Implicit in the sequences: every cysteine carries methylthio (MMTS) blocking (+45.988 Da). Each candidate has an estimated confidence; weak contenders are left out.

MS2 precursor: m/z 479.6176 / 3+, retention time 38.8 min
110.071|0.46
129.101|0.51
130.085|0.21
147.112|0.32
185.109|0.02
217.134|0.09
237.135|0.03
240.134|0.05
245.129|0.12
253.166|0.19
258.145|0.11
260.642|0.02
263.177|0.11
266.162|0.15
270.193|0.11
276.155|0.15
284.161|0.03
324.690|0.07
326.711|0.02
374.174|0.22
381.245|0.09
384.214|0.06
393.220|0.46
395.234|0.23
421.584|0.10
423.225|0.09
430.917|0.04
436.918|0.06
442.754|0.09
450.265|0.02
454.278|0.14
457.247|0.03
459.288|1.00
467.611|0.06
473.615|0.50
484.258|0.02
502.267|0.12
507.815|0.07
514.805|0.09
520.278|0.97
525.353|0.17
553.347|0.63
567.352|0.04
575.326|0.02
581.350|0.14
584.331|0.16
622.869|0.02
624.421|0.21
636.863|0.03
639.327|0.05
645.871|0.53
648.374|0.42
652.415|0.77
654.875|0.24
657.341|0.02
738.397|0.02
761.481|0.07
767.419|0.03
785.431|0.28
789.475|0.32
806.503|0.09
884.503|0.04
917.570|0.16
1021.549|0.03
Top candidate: IRPSVVHKPFEK
Conf.: 99%
PTMs: none | Molecular formula: C67H109N19O16 | Calculated monoisotopic mass: 1435.8300 Da | Backbone bonds with an ion: 9 of 11
Annotation:
m/z 110.071: immonium H
m/z 129.101: y1-H2O
m/z 130.085: y1-NH3
m/z 147.112: y1
m/z 217.134: int PF-CO
m/z 237.135: int VH
m/z 245.129: int PF
m/z 253.166: b2-NH3
m/z 258.145: y2-H2O
m/z 260.642: y4++
m/z 266.162: int HK
m/z 270.193: b2
m/z 276.155: y2
m/z 284.161: int PSV
m/z 324.690: y5++
m/z 326.711: b6++
m/z 374.174: int PFE
m/z 384.214: y6-H2O++
m/z 393.220: y6++
m/z 423.225: y3
m/z 442.754: y7++
m/z 454.278: b4
m/z 459.288: b8++
m/z 473.615: p-H2O+++
m/z 502.267: y4-H2O
m/z 507.815: b9++
m/z 520.278: y4
m/z 525.353: a5
m/z 553.347: b5
m/z 575.326: y10-H2O++
m/z 581.350: b10++
m/z 584.331: y10++
m/z 624.421: a6
m/z 636.863: b11-H2O++
m/z 645.871: b11++
m/z 648.374: y5
m/z 652.415: b6
m/z 761.481: a7
m/z 767.419: y6-H2O
m/z 785.431: y6
m/z 789.475: b7
m/z 884.503: y7
m/z 917.570: b8

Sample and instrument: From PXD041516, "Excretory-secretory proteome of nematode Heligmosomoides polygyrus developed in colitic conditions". In terms of species, the sample is from Heligmosomoides polygyrus bakeri. Conditions of this sample: material: excretory-secretory products; time: L4 stage (6 days post infection). Proteins were proteolysed with trypsin. Note that the instrument was LTQ Orbitrap Elite.